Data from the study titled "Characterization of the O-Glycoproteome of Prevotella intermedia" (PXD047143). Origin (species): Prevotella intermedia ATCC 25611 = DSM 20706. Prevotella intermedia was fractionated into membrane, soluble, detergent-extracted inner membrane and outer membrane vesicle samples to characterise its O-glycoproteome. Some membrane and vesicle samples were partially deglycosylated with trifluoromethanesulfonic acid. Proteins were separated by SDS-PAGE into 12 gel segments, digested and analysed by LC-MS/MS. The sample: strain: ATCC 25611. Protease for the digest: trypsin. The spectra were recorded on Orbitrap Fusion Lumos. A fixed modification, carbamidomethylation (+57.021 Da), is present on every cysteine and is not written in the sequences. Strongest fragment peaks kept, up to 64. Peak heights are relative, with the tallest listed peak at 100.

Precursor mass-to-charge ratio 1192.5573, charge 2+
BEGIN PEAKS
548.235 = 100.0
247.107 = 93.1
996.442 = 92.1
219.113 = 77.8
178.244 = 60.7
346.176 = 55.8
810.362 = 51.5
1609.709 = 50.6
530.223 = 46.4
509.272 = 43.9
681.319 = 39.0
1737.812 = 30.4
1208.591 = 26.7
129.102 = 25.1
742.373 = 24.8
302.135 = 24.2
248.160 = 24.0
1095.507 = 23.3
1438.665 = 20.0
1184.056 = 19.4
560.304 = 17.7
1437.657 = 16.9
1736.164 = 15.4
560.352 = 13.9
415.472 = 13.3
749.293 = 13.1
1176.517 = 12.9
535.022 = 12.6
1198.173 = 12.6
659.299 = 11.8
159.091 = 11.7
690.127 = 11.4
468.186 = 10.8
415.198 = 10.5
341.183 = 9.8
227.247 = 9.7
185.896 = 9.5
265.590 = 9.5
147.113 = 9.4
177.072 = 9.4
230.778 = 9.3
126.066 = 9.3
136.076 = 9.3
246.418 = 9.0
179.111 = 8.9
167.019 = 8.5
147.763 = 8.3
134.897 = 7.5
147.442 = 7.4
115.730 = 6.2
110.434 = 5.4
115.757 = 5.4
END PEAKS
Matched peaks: 147.113 -> y1 +K | 248.160 -> y2 +T | 509.272 -> y4 +NF | 681.319 -> y6 +GD | 810.362 -> y7 +E | 996.442 -> y8 +W | 1095.507 -> y9 +V | 1208.591 -> y10 +L | 1437.657 -> y12 +ND | 1609.709 -> y14 +GD | 1737.812 -> y15 +K | 247.107 -> b2 +(+26)-GY | 346.176 -> b3 +V | 548.235 -> b5 +SD | 1176.517 -> b11 | 129.102 -> y1-H2O | 415.198 -> b4-H2O | 530.223 -> b5-H2O | 219.113 -> a2 | 302.135 -> internal VSD | 136.076 -> Y immonium | 159.091 -> W immonium | 1438.665 -> y12 isotope
Best hit: (+26)-GYVSDVKGDNDLVWEGDNFTK
ID confidence: very likely
Precursor mass error: +1.4 ppm
Intensity explained: 71%
Bonds covered: 14 of 20